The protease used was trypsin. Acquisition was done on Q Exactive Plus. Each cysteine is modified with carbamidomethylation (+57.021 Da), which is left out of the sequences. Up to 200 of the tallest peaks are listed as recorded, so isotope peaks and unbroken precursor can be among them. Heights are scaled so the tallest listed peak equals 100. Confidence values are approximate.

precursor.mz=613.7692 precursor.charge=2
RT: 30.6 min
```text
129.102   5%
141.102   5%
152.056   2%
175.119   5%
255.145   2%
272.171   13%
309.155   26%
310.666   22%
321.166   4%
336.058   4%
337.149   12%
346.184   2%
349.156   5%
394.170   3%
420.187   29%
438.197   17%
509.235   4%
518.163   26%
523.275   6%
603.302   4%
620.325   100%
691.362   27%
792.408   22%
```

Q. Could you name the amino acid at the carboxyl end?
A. R = arginine.

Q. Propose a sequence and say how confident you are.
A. [Gln->pyro-Glu]-QGS[Phospho]VTAPGGHPR (0.99)

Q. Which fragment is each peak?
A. y1 (175.119) | y2-NH3 (255.145) | y2 (272.171) | y6^2 (310.666) | b3 (336.058) | b4-H3PO4 (337.149) | y7^2 (346.184) | b5-H3PO4 (438.197) | b6-H3PO4 (509.235) | b5-H2O (518.163) | y5 (523.275) | y6-NH3 (603.302) | y6 (620.325) | y7 (691.362) | y8 (792.408)

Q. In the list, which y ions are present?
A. y1, y2, y5, y6, y7 and y8.

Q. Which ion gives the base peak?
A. m/z 620.325 represents y6, namely the last 6 residues (PGGHPR), charge 1+.